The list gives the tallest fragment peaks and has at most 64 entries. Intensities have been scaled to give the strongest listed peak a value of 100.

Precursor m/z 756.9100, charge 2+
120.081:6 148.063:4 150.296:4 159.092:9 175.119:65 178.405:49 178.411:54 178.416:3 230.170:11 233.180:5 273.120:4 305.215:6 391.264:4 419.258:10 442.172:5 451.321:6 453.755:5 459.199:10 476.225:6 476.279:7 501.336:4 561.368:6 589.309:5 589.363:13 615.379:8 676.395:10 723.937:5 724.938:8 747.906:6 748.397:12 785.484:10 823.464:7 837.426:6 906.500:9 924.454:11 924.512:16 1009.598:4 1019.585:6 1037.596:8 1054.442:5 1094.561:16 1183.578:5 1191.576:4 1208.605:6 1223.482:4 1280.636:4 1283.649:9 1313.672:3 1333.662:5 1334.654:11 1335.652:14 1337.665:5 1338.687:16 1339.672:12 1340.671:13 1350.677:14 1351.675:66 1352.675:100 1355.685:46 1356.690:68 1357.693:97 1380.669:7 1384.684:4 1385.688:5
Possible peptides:
1) (+304.21)-NGISFTIWDR | very strong
Calculated monoisotopic mass: 1511.8057 Da
Precursor error: -0.2 ppm
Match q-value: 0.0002
Protein match: Ubiquitin-like modifier-activating enzyme 6 (UBA6, A0AVT1)
Location: 948-957
Taxon: Homo sapiens
Order taken from the database: W8-D9
Peak labels:
120.081 6 imm(F)
148.063 4 unknown
150.296 4 unknown
159.092 9 imm(W)
175.119 65 y1
178.405 49 unknown
178.411 54 unknown
178.416 3 unknown
230.170 11 unknown
233.180 5 unknown
273.120 4 y2-NH3
305.215 6 whole tag
391.264 4 a1
419.258 10 b1
442.172 5 unknown
451.321 6 unknown
453.755 5 unknown
459.199 10 y3-NH3
476.225 6 y3
476.279 7 b2
501.336 4 unknown
561.368 6 a3
589.309 5 y4
589.363 13 b3
615.379 8 unknown
676.395 10 b4
723.937 5 unknown
724.938 8 unknown
747.906 6 precursor-H2O++
748.397 12 precursor-NH3++
785.484 10 unknown
823.464 7 b5
837.426 6 y6
906.500 9 b6-H2O
924.454 11 y7
924.512 16 b6
1009.598 4 a7
1019.585 6 b7-H2O
1037.596 8 b7
1054.442 5 unknown
1094.561 16 y9
1183.578 5 unknown
1191.576 4 unknown
1208.605 6 unknown
1223.482 4 unknown
1280.636 4 unknown
1283.649 9 unknown
1313.672 3 unknown
1333.662 5 unknown
1334.654 11 unknown
1335.652 14 unknown
1337.665 5 unknown
1338.687 16 unknown
1339.672 12 unknown
1340.671 13 unknown
1350.677 14 unknown
1351.675 66 unknown
1352.675 100 unknown
1355.685 46 unknown
1356.690 68 unknown
1357.693 97 unknown
1380.669 7 unknown
1384.684 4 unknown
1385.688 5 unknown

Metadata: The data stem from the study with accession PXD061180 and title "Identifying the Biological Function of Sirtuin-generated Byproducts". The sample was taken from Homo sapiens. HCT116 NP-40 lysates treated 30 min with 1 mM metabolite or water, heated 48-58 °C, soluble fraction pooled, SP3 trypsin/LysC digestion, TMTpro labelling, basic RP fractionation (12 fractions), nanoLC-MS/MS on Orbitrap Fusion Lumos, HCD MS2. Experimental condition: strain: HCT116; material: cell lysate; extract: soluble fraction after 48-58 °C heat gradient; multiplexed treatments: water control, O-acetyl-ADP-ribose, ADP-ribose, nicotinamide, NAD, AMP (1 mM each). The protein sample was treated with trypsin for digestion. Instrument: Orbitrap Fusion Lumos, HCD.